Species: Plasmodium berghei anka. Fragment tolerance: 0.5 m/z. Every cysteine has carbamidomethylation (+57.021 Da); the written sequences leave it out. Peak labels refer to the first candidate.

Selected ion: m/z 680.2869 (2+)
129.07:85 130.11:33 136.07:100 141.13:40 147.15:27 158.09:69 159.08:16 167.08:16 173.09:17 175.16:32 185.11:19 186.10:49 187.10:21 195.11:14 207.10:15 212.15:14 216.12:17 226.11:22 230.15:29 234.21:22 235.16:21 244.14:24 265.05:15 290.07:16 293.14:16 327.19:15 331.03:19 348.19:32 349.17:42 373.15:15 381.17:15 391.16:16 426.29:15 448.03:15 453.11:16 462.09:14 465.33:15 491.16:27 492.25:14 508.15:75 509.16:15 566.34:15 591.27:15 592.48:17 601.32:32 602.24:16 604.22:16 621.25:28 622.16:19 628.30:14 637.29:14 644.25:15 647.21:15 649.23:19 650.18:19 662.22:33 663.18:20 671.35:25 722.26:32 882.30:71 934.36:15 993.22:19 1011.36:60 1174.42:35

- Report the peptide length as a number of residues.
  Length: 11 residues.

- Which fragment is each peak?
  [(129.07, "y1-H2O"), (136.07, "Y immonium"), (147.15, "y1"), (158.09, "a2"), (186.10, "b2"), (216.12, "y2-H2O"), (234.21, "y2"), (331.03, "b3-H2O or y3-NH3"), (348.19, "y3"), (349.17, "b3"), (491.16, "y4-NH3"), (508.15, "y4"), (509.16, "y4 isotope"), (604.22, "y5-NH3"), (621.25, "y5"), (671.35, "prec-H2O++"), (722.26, "y6"), (882.30, "y7"), (1011.36, "y8"), (1174.42, "y9")]

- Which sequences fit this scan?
  1. NAYECTICNSK - 99%